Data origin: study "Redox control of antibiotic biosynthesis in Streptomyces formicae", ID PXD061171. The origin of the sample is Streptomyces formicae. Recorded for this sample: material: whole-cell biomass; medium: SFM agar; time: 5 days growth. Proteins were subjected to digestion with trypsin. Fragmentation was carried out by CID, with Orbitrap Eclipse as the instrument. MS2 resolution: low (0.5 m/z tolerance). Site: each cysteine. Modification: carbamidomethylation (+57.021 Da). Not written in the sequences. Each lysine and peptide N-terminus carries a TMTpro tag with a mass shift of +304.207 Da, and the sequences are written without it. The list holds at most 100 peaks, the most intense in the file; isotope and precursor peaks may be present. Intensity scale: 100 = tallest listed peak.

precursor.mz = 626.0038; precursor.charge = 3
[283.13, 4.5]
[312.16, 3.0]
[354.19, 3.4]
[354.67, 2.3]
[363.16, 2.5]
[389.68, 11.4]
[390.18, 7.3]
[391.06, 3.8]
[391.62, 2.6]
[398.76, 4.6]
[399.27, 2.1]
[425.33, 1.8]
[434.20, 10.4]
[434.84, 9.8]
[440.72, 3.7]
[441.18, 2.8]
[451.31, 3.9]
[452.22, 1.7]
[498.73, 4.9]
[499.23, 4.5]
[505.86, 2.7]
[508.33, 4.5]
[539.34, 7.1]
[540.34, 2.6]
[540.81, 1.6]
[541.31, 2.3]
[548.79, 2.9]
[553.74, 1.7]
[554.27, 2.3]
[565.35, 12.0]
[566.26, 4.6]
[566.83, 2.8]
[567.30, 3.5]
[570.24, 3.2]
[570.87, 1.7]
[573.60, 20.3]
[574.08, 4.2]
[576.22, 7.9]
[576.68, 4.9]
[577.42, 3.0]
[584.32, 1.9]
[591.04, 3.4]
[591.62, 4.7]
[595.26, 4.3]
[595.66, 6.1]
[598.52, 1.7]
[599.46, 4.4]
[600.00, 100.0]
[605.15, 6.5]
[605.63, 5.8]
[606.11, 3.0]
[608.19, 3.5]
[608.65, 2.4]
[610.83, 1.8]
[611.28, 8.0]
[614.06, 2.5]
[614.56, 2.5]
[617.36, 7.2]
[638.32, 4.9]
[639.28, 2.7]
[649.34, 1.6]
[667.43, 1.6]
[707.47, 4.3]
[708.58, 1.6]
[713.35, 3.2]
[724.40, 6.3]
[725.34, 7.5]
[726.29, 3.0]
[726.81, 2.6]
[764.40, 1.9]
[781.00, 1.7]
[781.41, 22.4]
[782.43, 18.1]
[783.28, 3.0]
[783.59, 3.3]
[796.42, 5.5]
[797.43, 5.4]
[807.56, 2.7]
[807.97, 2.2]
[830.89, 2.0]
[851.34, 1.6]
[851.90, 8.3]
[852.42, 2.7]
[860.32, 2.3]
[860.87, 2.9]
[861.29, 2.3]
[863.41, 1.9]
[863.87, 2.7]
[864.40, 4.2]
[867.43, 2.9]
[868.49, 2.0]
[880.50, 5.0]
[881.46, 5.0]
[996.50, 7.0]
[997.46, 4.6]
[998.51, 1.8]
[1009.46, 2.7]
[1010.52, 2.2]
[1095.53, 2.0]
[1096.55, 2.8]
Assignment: YAVSAAEVGGQNLHR (very strong)
PTMs: only the fixed ones; Precursor error: -1.5 ppm; Share of listed intensity explained: 19%; Cleavages seen: 9 of 14; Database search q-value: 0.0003; From protein: YlxP-like protein (KY5_5852, A0A291QGE4); Protein's organism: Streptomyces formicae; Measured neutral mass: 1874.990 Da
Peaks accounted for: 312.16 is y2+ | 434.20 is b6++ | 638.32 is b3+ | 639.28 is b3+ isotope | 724.40 is y6+ | 725.34 is b4+ | 726.29 is b4+ isotope | 781.41 is y7+ | 796.42 is b5+ | 851.90 is b14++ | 867.43 is b6+ | 868.49 is b6+ isotope | 880.50 is y8+ | 996.50 is b7+ | 997.46 is b7+ isotope | 1009.46 is y9+ | 1010.52 is y9+ isotope | 1095.53 is b8+